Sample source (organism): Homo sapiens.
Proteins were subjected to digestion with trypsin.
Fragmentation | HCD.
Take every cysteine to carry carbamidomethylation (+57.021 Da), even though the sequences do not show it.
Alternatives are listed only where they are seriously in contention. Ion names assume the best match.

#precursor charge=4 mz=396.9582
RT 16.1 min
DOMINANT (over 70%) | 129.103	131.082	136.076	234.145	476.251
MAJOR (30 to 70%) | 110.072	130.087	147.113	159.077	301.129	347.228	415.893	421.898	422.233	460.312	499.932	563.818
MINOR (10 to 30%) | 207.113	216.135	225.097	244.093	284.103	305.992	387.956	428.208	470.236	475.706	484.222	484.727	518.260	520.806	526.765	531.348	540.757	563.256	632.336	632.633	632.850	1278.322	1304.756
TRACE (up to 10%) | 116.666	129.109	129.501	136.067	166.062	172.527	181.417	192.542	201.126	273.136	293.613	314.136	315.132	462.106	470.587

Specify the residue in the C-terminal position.
K, that is, lysine.

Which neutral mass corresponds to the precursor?
1583.804 Da, where the mass equals 4 times (m/z − 1.00728).

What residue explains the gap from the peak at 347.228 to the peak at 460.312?
Between the peaks lies a gap of 113.084, matching leucine or isoleucine (L/I), for which the residue mass is 113.084.

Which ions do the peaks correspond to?
131.082 (a2+), 234.145 (y2+), 129.103 (y1-H2O+), 136.076 (Y immonium), 476.251 (y12+++), 347.228 (y3+), 499.932 (y13+++), 110.072 (H immonium), 301.129 (internal YH), 159.077 (b2+), 130.087 (y1-NH3+), 147.113 (y1+), 563.818 (y10++), 460.312 (y4+), 422.233 (y11+++ isotope), 421.898 (y11+++), 225.097 (internal HS), 563.256 (b10++), 531.348 (y5+), 632.336 (y11++), 216.135 (y2-H2O+), 244.093 (internal DQ), 273.136 (internal YH-CO), 315.132 (internal DQA)

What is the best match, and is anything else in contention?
{"SAYHSHKDQALLSK": "almost certain, 99%"}

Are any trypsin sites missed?
1 altogether: after K7.